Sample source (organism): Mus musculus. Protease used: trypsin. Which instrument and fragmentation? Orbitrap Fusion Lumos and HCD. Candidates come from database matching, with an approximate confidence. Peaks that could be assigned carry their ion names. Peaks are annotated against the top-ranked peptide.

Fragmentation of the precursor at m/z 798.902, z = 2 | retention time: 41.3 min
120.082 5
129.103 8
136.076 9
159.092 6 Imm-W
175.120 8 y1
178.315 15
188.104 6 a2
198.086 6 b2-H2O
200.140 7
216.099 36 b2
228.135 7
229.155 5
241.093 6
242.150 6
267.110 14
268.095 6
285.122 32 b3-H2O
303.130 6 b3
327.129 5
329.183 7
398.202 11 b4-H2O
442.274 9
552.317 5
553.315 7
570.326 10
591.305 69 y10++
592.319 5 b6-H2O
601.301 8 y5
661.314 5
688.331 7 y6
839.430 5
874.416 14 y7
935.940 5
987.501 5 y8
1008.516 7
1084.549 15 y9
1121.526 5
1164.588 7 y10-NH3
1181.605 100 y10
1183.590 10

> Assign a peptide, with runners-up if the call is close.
{"NTSLPPLWSPEAER": "99%"}

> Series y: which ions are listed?
y1, y5, y6, y7, y8, y9 and y10.